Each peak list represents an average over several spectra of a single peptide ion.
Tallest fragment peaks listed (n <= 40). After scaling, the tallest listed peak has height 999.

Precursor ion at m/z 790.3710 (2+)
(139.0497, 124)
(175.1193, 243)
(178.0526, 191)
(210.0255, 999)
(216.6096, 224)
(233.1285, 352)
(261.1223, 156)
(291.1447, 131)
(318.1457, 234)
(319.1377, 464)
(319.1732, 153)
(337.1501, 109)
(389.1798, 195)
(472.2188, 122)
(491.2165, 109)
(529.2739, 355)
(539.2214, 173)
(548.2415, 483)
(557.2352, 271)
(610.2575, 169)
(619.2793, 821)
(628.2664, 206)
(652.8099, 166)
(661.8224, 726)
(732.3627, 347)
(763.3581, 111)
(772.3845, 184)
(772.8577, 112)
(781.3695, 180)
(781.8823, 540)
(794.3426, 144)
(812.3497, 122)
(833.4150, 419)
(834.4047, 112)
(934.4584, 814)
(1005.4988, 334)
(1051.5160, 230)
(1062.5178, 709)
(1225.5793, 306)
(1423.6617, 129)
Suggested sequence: GGT[+42.0106]PYGATTIAGGDGSR
Probability correct: 0.99
Modifications: acetylation on T3
Chemical formula: C65H102N20O26
Theoretical neutral mass: 1578.7274 Da
Explained intensity: 62%
Bond coverage: 12 of 16
From protein: NAD(P)H dehydrogenase (quinone) (wrbA, P0A8G6)
Order not fixed by the main ion series: G1-T3, G13-D14, G15-S16
Fragment assignments:
(139.0497, 124) (?)
(175.1193, 243) (y1)
(178.0526, 191) (?)
(210.0255, 999) (?)
(216.6096, 224) (?)
(233.1285, 352) (PY-CO internal)
(261.1223, 156) (PY internal)
(291.1447, 131) (?)
(318.1457, 234) (PYG internal)
(319.1377, 464) (?)
(319.1732, 153) (y3)
(337.1501, 109) (b4-H2O)
(389.1798, 195) (PYGA internal)
(472.2188, 122) (?)
(491.2165, 109) (y5)
(529.2739, 355) (?)
(539.2214, 173) (?)
(548.2415, 483) (y6)
(557.2352, 271) (b6-H2O)
(610.2575, 169) (?)
(619.2793, 821) (y7)
(628.2664, 206) (b7-H2O)
(652.8099, 166) (y14-H2O^2)
(661.8224, 726) (y14^2)
(732.3627, 347) (y8)
(763.3581, 111) (?)
(772.3845, 184) (?)
(772.8577, 112) (?)
(781.3695, 180) (precursor-H2O^2)
(781.8823, 540) (?)
(794.3426, 144) (?)
(812.3497, 122) (?)
(833.4150, 419) (y9)
(834.4047, 112) (y9 isotope)
(934.4584, 814) (y10)
(1005.4988, 334) (y11)
(1051.5160, 230) (?)
(1062.5178, 709) (y12)
(1225.5793, 306) (y13)
(1423.6617, 129) (?)

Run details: The biological material was derived from Escherichia coli. Fragmentation type: HCD.